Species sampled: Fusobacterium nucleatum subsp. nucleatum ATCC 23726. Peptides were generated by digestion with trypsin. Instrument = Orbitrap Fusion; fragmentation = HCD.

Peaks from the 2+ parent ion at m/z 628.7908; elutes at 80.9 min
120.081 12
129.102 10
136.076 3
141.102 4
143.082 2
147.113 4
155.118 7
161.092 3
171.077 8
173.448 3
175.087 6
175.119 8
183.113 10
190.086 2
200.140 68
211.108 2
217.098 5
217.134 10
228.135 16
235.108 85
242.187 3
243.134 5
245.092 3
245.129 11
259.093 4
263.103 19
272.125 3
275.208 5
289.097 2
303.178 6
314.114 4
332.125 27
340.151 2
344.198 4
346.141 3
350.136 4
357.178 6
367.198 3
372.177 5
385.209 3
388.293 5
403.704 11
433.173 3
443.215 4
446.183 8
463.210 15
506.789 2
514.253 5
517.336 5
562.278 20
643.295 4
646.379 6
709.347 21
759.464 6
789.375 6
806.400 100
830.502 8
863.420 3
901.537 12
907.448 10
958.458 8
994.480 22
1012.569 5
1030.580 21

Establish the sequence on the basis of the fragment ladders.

At charge 2+, a precursor m/z of 628.7908 gives a neutral mass of 1255.567 Da.

y series, C-terminal end first, starting from the mass of water plus a proton (19.018):
y1 175.119: +156.101 = R
y 303.178: +128.059 = possibly Q, or A + G (order not shown)
y 463.210: +160.032 = C(+57.02)
y 562.278: +99.068 = V
y 709.347: +147.069 = F
y 806.400: +97.053 = P
y 907.448: +101.048 = T
y 994.480: +87.032 = S
The gap from the last y ion to the whole peptide (MH+) is 262.09, which corresponds to possibly D + F, or M + M (order not shown)

b-ion ladder, read starting at the N-terminus, from a single proton (1.007):
b2 263.103: +262.096 = possibly D + F, or M + M (order not shown)
b3 350.136: +87.033 = S

What the steps support is <262.096>STPFVC[Carbamidomethyl]<128.059>R; they leave the rest open.

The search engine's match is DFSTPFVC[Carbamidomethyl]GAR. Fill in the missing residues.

DF accounts for the 262.096 gap (calc. 262.095).
GA accounts for the 128.059 gap (calc. 128.059).
Peptide mass: 1255.566 Da (calculated).

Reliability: 99%
Peak identities: 806.400 = y7 | 235.108 = a2 | 332.125 = b3-H2O | 994.480 = y9 | 709.347 = y6 | 562.278 = y5 | 263.103 = b2 | 463.210 = y4 | 120.081 = Imm-F | 245.129 = int PF | 403.704 = y7^2 | 907.448 = y8 | 217.134 = int PF-CO | 175.119 = y1 | 446.183 = y4-NH3 | 303.178 = y3 | 789.375 = y7-NH3 | 350.136 = b3 | 344.198 = int PFV | 245.092 = b2-H2O | 433.173 = b4-H2O | 289.097 = int C[Carbamidomethyl]GA
Probable second peptide in the scan: NIEAAIEELKK (2+, m/z 629.36): 147.113 = y1 | 228.135 = b2 | 275.208 = y2 | 357.178 = b3 | 388.293 = y3 | 517.336 = y4 | 646.379 = y5 | 759.464 = y6 | 830.502 = y7 | 901.537 = y8 | 1030.580 = y9